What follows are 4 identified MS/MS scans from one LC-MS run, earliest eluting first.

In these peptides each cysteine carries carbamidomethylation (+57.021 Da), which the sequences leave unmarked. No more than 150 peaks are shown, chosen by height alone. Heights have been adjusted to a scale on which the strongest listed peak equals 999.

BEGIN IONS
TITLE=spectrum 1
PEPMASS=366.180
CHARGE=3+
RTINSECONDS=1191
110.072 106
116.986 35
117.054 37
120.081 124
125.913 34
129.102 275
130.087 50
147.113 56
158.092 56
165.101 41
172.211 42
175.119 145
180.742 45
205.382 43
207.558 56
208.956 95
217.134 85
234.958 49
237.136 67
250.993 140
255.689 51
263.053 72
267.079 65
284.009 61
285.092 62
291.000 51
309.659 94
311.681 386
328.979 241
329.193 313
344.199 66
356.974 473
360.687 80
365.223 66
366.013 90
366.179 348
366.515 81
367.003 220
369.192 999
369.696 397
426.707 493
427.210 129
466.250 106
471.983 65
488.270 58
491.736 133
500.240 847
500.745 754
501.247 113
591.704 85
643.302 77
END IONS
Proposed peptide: PFDDRHPGR (very high, 99%)
Calculated mass: 1095.5210 Da; Share of listed intensity explained: 66%; From protein: DDB1- and CUL4-associated factor 1 (DCAF1, Q9Y4B6); Taxon: Homo sapiens; Order not fixed by the main ion series: P7-G8
Peak identities: 175.119 is y1; 329.193 is y3; 165.101 is y3²⁺; 466.250 is y4; 311.681 is y5²⁺; 369.192 is y6²⁺; 426.707 is y7²⁺; 500.240 is y8²⁺; 158.092 is y1-NH3; 360.687 is y6-NH3²⁺; 491.736 is y8-NH3²⁺; 217.134 is a2; 366.179 is precursor³⁺; 110.072 is Imm-H; 120.081 is Imm-F; 366.515 is precursor³⁺ 13C; 369.696 is y6²⁺ 13C; 427.210 is y7²⁺ 13C; 500.745 is y8²⁺ 13C; 501.247 is y8²⁺ 13C2

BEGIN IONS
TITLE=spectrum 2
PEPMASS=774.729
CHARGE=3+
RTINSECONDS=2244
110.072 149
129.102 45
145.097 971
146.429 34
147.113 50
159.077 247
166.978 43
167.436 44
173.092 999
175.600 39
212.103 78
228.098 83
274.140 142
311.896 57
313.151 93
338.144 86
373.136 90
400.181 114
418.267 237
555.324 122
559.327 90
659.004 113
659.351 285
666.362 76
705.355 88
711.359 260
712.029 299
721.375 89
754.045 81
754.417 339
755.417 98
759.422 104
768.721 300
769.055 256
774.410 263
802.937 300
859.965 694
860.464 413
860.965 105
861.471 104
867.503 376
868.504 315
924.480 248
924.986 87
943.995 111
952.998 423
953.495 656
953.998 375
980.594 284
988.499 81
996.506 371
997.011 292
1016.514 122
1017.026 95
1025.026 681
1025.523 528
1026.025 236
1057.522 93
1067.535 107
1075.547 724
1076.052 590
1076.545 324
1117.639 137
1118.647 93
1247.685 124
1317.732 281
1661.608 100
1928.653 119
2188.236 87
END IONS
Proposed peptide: TATGSGENSTVAEHLIAQHSAIK (very high, 99%)
Calculated mass: 2321.1612 Da; Share of listed intensity explained: 83%; From protein: COP9 signalosome complex subunit 6 (COPS6, Q7L5N1); Taxon: Homo sapiens; Order not fixed by the main ion series: T1-A2, T10-V11, A12-E13, A17-Q18, S20-I22
Peak identities: 147.113 is y1; 418.267 is y4; 555.324 is y5; 754.417 is y7; 867.503 is y8; 980.594 is y9; 1117.639 is y10; 559.327 is y10²⁺; 1317.732 is y12; 759.422 is y14²⁺; 802.937 is y15²⁺; 859.965 is y16²⁺; 924.480 is y17²⁺; 952.998 is y18²⁺; 996.506 is y19²⁺; 1025.026 is y20²⁺; 1075.547 is y21²⁺; 173.092 is b2; 274.140 is b3; 129.102 is y1-H2O; 666.362 is y6-NH3; 943.995 is y18-H2O²⁺; 1016.514 is y20-NH3²⁺; 313.151 is b4-H2O; 400.181 is b5-H2O; 145.097 is a2; 768.721 is precursor-H2O³⁺; 159.077 is int(TG); 338.144 is int(AEH); 110.072 is Imm-H; 755.417 is y7 13C; 769.055 is precursor-H2O³⁺ 13C; 860.464 is y16²⁺ 13C; 860.965 is y16²⁺ 13C2; 861.471 is y16²⁺ 13C3; 868.504 is y8 13C; 924.986 is y17²⁺ 13C; 953.495 is y18²⁺ 13C; 953.998 is y18²⁺ 13C2; 997.011 is y19²⁺ 13C; 1025.523 is y20²⁺ 13C; 1026.025 is y20²⁺ 13C2; 1076.052 is y21²⁺ 13C; 1076.545 is y21²⁺ 13C2; 1118.647 is y10 13C

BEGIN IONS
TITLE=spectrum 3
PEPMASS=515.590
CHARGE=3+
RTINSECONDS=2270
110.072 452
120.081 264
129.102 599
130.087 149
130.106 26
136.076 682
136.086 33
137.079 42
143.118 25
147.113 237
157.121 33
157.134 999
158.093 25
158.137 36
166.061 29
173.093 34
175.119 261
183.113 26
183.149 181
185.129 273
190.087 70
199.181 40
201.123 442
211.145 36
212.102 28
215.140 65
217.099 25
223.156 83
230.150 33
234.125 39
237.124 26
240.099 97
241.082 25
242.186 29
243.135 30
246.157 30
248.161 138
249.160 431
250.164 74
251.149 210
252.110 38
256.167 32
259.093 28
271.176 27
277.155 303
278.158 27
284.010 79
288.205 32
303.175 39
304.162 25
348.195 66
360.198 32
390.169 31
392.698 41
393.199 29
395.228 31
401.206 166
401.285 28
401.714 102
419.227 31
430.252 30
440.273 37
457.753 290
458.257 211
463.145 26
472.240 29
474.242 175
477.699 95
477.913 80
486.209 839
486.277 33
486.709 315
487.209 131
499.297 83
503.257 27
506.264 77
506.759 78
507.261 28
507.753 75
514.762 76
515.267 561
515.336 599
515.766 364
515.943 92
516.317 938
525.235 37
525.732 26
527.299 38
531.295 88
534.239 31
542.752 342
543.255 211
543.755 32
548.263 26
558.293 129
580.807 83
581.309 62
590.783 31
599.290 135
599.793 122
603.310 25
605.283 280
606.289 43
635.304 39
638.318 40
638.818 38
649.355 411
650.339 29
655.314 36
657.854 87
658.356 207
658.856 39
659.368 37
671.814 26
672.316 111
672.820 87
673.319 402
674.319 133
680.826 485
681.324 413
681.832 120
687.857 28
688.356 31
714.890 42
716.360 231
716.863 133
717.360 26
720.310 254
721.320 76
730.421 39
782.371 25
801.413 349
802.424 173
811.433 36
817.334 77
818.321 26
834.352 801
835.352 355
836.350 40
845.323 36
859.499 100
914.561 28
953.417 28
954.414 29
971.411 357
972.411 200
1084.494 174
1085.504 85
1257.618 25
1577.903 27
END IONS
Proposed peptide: ALYLLHNDMNNAR (high, 90%)
Calculated mass: 1543.7565 Da; Share of listed intensity explained: 49%; From protein: COP9 signalosome complex subunit 8 (COPS8, Q99627); Taxon: Homo sapiens; Order not fixed by the main ion series: A1-L2
Peak identities: 175.119 is y1; 246.157 is y2; 360.198 is y3; 474.242 is y4; 605.283 is y5; 720.310 is y6; 834.352 is y7; 971.411 is y8; 486.209 is y8²⁺; 1084.494 is y9; 542.752 is y9²⁺; 599.290 is y10²⁺; 680.826 is y11²⁺; 185.129 is b2; 348.195 is b3; 158.093 is y1-NH3; 817.334 is y7-NH3; 477.699 is y8-NH3²⁺; 534.239 is y9-NH3²⁺; 590.783 is y10-NH3²⁺; 671.814 is y11-H2O²⁺; 672.316 is y11-NH3²⁺; 157.134 is a2; 223.156 is int(LH-CO); 249.160 is int(LY-CO); 251.149 is int(LH); 252.110 is int(HN); 277.155 is int(LY); 527.299 is int(YLLH); 110.072 is Imm-H; 136.076 is Imm-Y; 137.079 is Imm-Y 13C; 158.137 is a2 13C; 250.164 is int(LY-CO) 13C; 278.158 is int(LY) 13C; 486.709 is y8²⁺ 13C; 487.209 is y8²⁺ 13C2; 543.255 is y9²⁺ 13C; 543.755 is y9²⁺ 13C2; 599.793 is y10²⁺ 13C; 606.289 is y5 13C; 672.820 is y11-NH3²⁺ 13C; 681.324 is y11²⁺ 13C; 721.320 is y6 13C; 835.352 is y7 13C; 836.350 is y7 13C2; 972.411 is y8 13C; 1085.504 is y9 13C

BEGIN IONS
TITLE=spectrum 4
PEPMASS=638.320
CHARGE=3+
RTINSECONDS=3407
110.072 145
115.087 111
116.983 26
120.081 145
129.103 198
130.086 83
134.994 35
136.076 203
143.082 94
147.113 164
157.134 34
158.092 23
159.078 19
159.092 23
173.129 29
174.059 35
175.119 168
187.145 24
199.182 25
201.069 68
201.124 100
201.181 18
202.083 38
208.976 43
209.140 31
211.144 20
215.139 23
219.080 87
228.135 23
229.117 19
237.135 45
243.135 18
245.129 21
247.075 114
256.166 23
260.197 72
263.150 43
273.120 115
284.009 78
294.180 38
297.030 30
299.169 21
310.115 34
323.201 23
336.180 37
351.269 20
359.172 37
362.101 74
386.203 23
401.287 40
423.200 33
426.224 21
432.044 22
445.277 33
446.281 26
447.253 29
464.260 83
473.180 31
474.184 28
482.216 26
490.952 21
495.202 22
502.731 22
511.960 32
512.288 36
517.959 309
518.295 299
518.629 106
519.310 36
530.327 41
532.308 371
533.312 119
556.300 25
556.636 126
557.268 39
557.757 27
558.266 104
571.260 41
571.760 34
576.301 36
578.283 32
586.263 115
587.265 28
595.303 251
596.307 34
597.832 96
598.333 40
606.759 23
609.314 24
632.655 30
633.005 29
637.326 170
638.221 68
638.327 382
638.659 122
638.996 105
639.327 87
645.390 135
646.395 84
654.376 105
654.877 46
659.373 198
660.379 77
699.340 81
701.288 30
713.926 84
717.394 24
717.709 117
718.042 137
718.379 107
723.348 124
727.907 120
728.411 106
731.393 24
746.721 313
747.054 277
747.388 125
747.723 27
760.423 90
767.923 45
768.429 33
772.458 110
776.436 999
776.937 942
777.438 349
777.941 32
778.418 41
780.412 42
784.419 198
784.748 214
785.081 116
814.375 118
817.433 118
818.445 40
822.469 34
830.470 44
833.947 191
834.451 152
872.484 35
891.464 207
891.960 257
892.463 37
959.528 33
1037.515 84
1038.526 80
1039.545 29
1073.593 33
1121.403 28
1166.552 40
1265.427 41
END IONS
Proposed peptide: MDDPFIREHIEELLR (high, 90%)
Calculated mass: 1911.9513 Da; Share of listed intensity explained: 47%; From protein: COP9 signalosome complex subunit 2 (COPS2, P61201); Taxon: Homo sapiens; Order not fixed by the main ion series: R7-E8
Peak identities: 175.119 is y1; 401.287 is y3; 530.327 is y4; 659.373 is y5; 772.458 is y6; 597.832 is y9²⁺; 654.376 is y10²⁺; 727.907 is y11²⁺; 776.436 is y12²⁺; 517.959 is y12³⁺; 833.947 is y13²⁺; 556.300 is y13³⁺; 891.464 is y14²⁺; 247.075 is b2; 362.101 is b3; 502.731 is b8²⁺; 571.260 is b9²⁺; 158.092 is y1-NH3; 767.923 is y12-NH3²⁺; 219.080 is a2; 632.655 is precursor-NH3³⁺; 638.327 is precursor³⁺; 780.412 is int(PFIREH); 110.072 is Imm-H; 120.081 is Imm-F; 518.295 is y12³⁺ 13C; 518.629 is y12³⁺ 13C2; 571.760 is b9²⁺ 13C; 598.333 is y9²⁺ 13C; 638.659 is precursor³⁺ 13C; 638.996 is precursor³⁺ 13C2; 639.327 is precursor³⁺ 13C3; 654.877 is y10²⁺ 13C; 660.379 is y5 13C; 728.411 is y11²⁺ 13C; 768.429 is y12-NH3²⁺ 13C; 776.937 is y12²⁺ 13C; 777.438 is y12²⁺ 13C2; 777.941 is y12²⁺ 13C3; 834.451 is y13²⁺ 13C; 891.960 is y14²⁺ 13C; 892.463 is y14²⁺ 13C2

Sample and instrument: Sample: Homo sapiens. Precursor fragmentation: HCD.